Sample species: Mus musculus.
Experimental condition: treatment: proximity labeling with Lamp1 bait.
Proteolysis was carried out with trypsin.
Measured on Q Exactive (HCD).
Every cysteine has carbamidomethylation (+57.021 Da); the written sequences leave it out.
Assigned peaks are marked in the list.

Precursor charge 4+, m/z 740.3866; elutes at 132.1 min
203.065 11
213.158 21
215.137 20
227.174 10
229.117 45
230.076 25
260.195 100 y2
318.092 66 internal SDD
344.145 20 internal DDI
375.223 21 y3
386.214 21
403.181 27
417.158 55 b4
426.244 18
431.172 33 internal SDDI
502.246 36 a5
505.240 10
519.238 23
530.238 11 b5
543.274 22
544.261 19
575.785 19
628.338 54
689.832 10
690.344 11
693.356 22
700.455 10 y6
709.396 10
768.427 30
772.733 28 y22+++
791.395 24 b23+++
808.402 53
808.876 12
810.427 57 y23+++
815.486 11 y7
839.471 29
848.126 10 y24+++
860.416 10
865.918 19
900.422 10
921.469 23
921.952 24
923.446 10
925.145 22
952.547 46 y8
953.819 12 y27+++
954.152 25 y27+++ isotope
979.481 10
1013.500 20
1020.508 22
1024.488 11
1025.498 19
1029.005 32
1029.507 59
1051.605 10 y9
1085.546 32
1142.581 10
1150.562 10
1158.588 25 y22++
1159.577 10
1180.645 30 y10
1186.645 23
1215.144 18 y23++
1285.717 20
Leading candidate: VSDDILGSSDRPGSGVHVEVHDLLVDIK (prob. 90%)
Modifications: none
Calculated monoisotopic mass: 2957.5094 Da
Error: +2.7 ppm
Backbone bonds with an ion: 12 of 27
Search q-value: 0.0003
Species: Mus musculus
Neutral mass: 2957.517 Da
Order not shown by the fragments: S2-D4, G7-V18, L24-V25, I27-K28